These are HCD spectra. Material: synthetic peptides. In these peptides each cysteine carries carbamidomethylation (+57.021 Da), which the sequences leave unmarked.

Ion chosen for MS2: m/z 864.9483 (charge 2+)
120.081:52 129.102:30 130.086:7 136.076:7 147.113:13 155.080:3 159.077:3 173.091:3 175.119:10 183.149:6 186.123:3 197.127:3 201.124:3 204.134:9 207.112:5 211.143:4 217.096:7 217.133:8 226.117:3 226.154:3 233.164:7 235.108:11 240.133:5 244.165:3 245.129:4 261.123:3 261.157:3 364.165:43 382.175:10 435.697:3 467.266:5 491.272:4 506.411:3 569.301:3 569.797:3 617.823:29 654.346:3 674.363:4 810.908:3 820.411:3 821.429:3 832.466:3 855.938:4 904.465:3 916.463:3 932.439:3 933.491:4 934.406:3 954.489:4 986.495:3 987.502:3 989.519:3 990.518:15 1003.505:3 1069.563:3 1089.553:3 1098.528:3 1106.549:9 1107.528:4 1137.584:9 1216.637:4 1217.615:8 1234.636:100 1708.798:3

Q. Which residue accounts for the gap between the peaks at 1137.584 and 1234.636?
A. Difference 97.052, in line with proline (P) (residue mass 97.053).

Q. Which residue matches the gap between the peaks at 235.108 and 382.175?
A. With a residue mass of 147.068, phenylalanine (F) matches the gap of 147.067.

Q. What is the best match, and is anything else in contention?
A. FSFIPFGGGLRSCVGK
Assignment confidence: firm
Competing matches: none in contention

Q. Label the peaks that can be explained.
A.
| m/z | ion |
|---|---|
| 1234.636 | y12 |
| 120.081 | immonium F |
| 364.165 | b3-H2O |
| 129.102 | y1-H2O |
| 617.823 | y12 2+ |
| 990.518 | y10 |
| 147.113 | y1 |
| 235.108 | b2 |
| 382.175 | b3 |
| 1137.584 | y11 |
| 204.134 | y2 |
| 217.133 | int. PF-CO |
| 1217.615 | y12-NH3 |
| 233.164 | int. FI-CO |
| 217.096 | b2-H2O |
| 130.086 | y1-NH3 |
| 183.149 | int. IP-CO |
| 207.112 | a2 |
| 1216.637 | y12-H2O |
| 933.491 | y9 |
| 211.143 | int. IP |
| 855.938 | precursor-H2O 2+ |
| 245.129 | int. PF |
| 674.363 | y13 2+ |
| 569.797 | y11 2+ M+1 |
| 261.157 | int. FI |
| 569.301 | y11 2+ |
| 916.463 | y9-NH3 |
| 186.123 | y2-H2O |

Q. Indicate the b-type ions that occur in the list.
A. b2 and b3.